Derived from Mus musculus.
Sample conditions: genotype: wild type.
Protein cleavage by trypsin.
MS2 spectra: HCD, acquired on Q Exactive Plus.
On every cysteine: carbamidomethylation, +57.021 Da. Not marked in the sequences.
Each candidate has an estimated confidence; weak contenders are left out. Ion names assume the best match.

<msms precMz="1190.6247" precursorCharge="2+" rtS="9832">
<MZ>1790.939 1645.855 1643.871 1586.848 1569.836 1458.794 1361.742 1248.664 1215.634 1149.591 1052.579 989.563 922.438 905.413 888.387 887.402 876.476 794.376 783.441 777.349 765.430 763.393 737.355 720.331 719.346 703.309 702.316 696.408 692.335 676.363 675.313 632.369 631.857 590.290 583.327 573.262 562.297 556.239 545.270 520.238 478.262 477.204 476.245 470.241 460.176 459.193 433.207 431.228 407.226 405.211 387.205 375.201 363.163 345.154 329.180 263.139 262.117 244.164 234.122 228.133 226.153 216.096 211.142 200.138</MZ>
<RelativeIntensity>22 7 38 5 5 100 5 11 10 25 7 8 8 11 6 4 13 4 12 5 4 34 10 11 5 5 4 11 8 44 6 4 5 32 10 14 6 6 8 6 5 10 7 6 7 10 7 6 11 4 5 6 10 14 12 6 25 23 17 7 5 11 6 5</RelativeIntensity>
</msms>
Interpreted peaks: 244.164 -> y2 +PK; 407.226 -> y3 +Y; 478.262 -> y4 +A; 676.363 -> y6 +PT; 763.393 -> y7 +S; 876.476 -> y8 +L; 989.563 -> y9 +L; 1149.591 -> y10 +C; 1248.664 -> y11 +V; 1361.742 -> y12 +L; 1458.794 -> y13 +P; 1586.848 -> y14 +Q; 1643.871 -> y15 +G; 1790.939 -> y16 +F; 262.117 -> b2 +NF; 363.163 -> b3 +T; 477.204 -> b4 +N; 590.290 -> b5 +L; 737.355 -> b6 +F; 794.376 -> b7 +G; 922.438 -> b8 +Q; 226.153 -> y2-H2O; 1569.836 -> y14-NH3; 345.154 -> b3-H2O; 459.193 -> b4-H2O; 460.176 -> b4-NH3; 573.262 -> b5-NH3; 719.346 -> b6-H2O; 720.331 -> b6-NH3; 777.349 -> b7-NH3; 905.413 -> b8-NH3; 234.122 -> a2; 562.297 -> a5; 200.138 -> int. NL-CO; 211.142 -> int. PL; 216.096 -> int. TN; 228.133 -> int. NL; 329.180 -> int. TNL; 375.201 -> int. NLF; 387.205 -> int. CLL; 433.207 -> int. PTAY; 470.241 -> int. PLVC; 476.245 -> int. FTNL; 583.327 -> int. PLVCL; 696.408 -> int. PLVCLL
Top candidate: NFTNLFGQPLVCLLSPTAYPK (high)
Error: +2.2 ppm | Source protein: Protein SCAI (Scai, Q8C8N2) | Precursor neutral mass: 2379.235 Da | Stretches of unproven order: N1-F2, P16-T17, P20-K21